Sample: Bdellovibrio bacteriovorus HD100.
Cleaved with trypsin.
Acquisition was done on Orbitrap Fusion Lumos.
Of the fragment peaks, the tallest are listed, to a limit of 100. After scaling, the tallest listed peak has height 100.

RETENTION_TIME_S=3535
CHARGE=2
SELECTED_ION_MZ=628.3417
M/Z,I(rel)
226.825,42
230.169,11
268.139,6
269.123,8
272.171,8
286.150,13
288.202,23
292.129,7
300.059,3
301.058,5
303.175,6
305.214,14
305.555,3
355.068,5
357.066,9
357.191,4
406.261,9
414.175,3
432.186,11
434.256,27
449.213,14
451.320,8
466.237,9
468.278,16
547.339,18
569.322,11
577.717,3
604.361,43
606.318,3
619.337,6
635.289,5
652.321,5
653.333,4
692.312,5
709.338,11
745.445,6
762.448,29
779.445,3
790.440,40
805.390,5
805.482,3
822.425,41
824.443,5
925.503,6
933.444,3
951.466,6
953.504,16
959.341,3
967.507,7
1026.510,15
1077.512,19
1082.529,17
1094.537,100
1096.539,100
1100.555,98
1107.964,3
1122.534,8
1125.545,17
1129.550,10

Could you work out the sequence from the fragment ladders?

For the precursor at m/z 628.3417 in charge state 2+, the neutral mass is 1254.669 Da.

Take water plus a proton (19.018) as the start and read the y series from the C-terminus:
y2 303.175: +284.157 = perhaps Q + R (order unknown)
y3 466.237: +163.062 = Y
y4 652.321: +186.084 = W
y5 709.338: +57.017 = G
y6 822.425: +113.087 = L/I
Spacing between the final y ion and MH+: 433.25 = E with the terminal +304.21

Take a proton (1.007) as the start and read the b series from the N-terminus:
b1 434.256: +433.249 = E with the terminal +304.21
b2 547.339: +113.083 = L/I
b3 604.361: +57.022 = G
b4 790.440: +186.079 = W
b5 953.504: +163.064 = Y
Final b -> MH+ less water: 284.16 = perhaps Q + R (order unknown)

So far the sequence reads (+304.21)-ELGWY[gap 284.157], with masses in place of the unread parts. Leu and Ile weigh the same, so both are written L.

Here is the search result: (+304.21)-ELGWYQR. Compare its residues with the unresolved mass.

284.157: QR, 284.160 by calculation
Its calculated mass is 1254.668 Da, and the precursor gives 1254.669.

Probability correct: 0.99
Assignments:
b3: 604.361
y6: 822.425
b4: 790.440
a4: 762.448
b1: 434.256
b2: 547.339
b5: 953.504
y3-NH3: 449.213
intact tag: 305.214
y2-NH3: 286.150
y5: 709.338
a1: 406.261
y3: 466.237
a5: 925.503
y2: 303.175
parent-H2O²⁺: 619.337
y4: 652.321
y5-NH3: 692.312
y6-NH3: 805.390
y4-NH3: 635.289
LGW internal: 357.191